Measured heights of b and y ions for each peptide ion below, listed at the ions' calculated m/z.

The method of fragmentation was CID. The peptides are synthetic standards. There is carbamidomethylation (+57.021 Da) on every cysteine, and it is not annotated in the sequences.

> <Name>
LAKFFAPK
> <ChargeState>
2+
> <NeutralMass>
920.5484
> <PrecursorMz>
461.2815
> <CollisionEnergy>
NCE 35
# mass	rel. int. [%]	assignment
147.113	4	y1
185.128	10	b2
244.166	32	y2
304.184	1	b5(2+)
305.173	1	y5(2+)
313.223	5	b3
315.203	11	y3
339.702	1	b6(2+)
369.221	100	y6(2+)
388.229	1	b7(2+)
404.739	52	y7(2+)
462.271	1	y4
607.360	8	b5
609.340	90	y5
678.397	38	b6
737.434	68	y6
775.450	6	b7
808.472	21	y7

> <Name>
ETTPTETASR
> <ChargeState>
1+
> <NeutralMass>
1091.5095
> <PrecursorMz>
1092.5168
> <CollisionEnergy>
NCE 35
# mass	rel. int. [%]	assignment
333.188	2	y3
429.198	8	b4
434.236	44	y4
530.246	1	b5
563.278	6	y5
659.288	1	b6
664.326	1	y6
760.336	1	b7
761.379	28	y7
831.373	1	b8
862.427	8	y8
918.405	1	b9
963.474	100	y9

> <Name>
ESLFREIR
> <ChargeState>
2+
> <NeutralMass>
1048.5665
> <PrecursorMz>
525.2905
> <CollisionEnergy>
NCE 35
# mass	rel. int. [%]	assignment
175.119	12	y1
217.082	1	b2
287.177	2	y4(2+)
288.203	97	y2
317.171	1	b5(2+)
330.166	1	b3
360.711	1	y5(2+)
417.246	7	y3
417.253	7	y6(2+)
438.235	1	b7(2+)
460.769	46	y7(2+)
477.234	1	b4
573.347	1	y4
633.336	8	b5
720.415	1	y5
762.378	100	b6
833.499	1	y6
875.462	11	b7
920.531	1	y7

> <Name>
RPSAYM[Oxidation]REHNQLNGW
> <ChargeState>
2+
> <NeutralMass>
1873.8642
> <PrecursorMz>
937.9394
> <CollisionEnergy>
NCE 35
# mass	rel. int. [%]	assignment
254.161	1	b2
341.193	1	b3
376.162	1	y3
412.230	4	b4
439.719	1	b7(2+)
489.246	4	y4
499.228	1	y8(2+)
504.240	1	b8(2+)
572.769	7	b9(2+)
575.294	9	b5
577.279	1	y9(2+)
617.304	5	y5
629.791	17	b10(2+)
693.820	17	b11(2+)
722.329	9	b6
731.347	9	y6
732.328	5	y11(2+)
750.362	19	b12(2+)
767.846	8	y12(2+)
811.362	2	y13(2+)
859.889	19	y14(2+)
868.406	100	y7
878.430	63	b7
997.449	15	y8
1007.473	5	b8
1144.532	4	b9
1153.550	17	y9
1258.575	3	b10
1300.585	1	y10
1463.648	2	y11
1499.717	1	b12
1534.686	3	y12
1621.718	50	y13
1718.770	15	y14

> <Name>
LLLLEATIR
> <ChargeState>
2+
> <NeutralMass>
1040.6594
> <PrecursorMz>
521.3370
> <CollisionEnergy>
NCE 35
# mass	rel. int. [%]	assignment
175.119	2	y1
227.175	43	b2
288.203	6	y2
295.169	5	y5(2+)
340.259	29	b3
351.711	1	y6(2+)
389.251	11	y3
408.253	21	y7(2+)
453.344	19	b4
460.288	24	y4
464.795	2	y8(2+)
582.386	12	b5
589.330	56	y5
653.423	8	b6
702.414	53	y6
754.471	4	b7
815.499	100	y7
867.555	2	b8
928.583	2	y8

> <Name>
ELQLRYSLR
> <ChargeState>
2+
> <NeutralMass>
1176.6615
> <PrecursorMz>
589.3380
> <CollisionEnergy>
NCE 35
# mass	rel. int. [%]	assignment
175.119	7	y1
243.134	1	b2
269.653	1	y4(2+)
288.203	3	y2
347.703	1	y5(2+)
371.193	3	b3
375.235	8	y3
404.245	2	y6(2+)
445.740	1	b7(2+)
468.275	5	y7(2+)
484.277	1	b4
502.282	1	b8(2+)
524.817	100	y8(2+)
538.298	25	y4
640.378	7	b5
694.399	1	y5
803.441	1	b6
807.484	1	y6
890.473	5	b7
935.542	1	y7
1003.557	26	b8
1048.626	1	y8

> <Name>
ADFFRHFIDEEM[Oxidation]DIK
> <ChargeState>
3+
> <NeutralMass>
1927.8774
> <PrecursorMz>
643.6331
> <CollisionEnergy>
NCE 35
# mass	rel. int. [%]	assignment
187.071	1	b2
188.116	1	y3(2+)
260.197	19	y2
326.155	1	y5(2+)
334.140	1	b3
375.224	1	y3
387.688	3	b6(2+)
461.222	26	b7(2+)
481.208	1	b4
517.764	20	b8(2+)
522.259	2	y4
575.277	22	b9(2+)
578.266	3	y9(2+)
637.309	3	b5
651.302	2	y5
704.320	6	b11(2+)
724.846	2	y11(2+)
774.368	13	b6
777.838	3	b12(2+)
780.344	7	y6
798.380	9	y12(2+)
835.351	100	b13(2+)
871.914	13	y13(2+)
891.893	10	b14(2+)
895.371	25	y7
921.437	4	b7
929.427	3	y14(2+)
1008.455	9	y8
1034.521	4	b8
1149.548	2	b9
1155.524	1	y9
1278.590	1	b10
1292.583	1	y10
1407.633	1	b11

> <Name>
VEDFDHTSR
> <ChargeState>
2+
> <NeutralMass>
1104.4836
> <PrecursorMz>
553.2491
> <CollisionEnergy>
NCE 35
# mass	rel. int. [%]	assignment
175.119	3	y1
229.118	19	b2
250.632	4	y4(2+)
262.151	7	y2
308.146	3	y5(2+)
344.145	23	b3
363.199	18	y3
372.153	1	b6(2+)
381.680	13	y6(2+)
422.677	1	b7(2+)
439.194	100	y7(2+)
466.193	1	b8(2+)
491.214	3	b4
500.258	38	y4
503.715	47	y8(2+)
606.241	9	b5
615.284	32	y5
743.299	10	b6
762.353	28	y6
844.347	6	b7
877.380	73	y7
931.379	4	b8
1006.422	8	y8

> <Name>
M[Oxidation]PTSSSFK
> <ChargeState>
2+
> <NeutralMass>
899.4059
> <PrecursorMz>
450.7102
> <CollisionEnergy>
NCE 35
# mass	rel. int. [%]	assignment
147.113	14	y1
245.095	66	b2
278.142	4	y5(2+)
294.181	29	y2
328.666	3	y6(2+)
346.143	8	b3
377.193	19	y7(2+)
381.213	39	y3
433.175	100	b4
468.245	20	y4
520.207	3	b5
555.277	37	y5
607.239	3	b6
656.325	76	y6
753.378	60	y7
754.308	35	b7

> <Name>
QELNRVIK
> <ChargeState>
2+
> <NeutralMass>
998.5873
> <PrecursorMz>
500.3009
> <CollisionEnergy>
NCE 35
# mass	rel. int. [%]	assignment
147.113	18	y1
258.108	15	b2
258.187	15	y4(2+)
260.197	25	y2
315.208	4	y5(2+)
321.172	2	b5(2+)
359.265	8	y3
371.193	22	b3
371.750	19	y6(2+)
427.248	100	b7(2+)
436.272	13	y7(2+)
485.235	3	b4
515.366	8	y4
629.409	26	y5
641.337	7	b5
740.405	40	b6
742.493	69	y6
853.489	93	b7
871.536	14	y7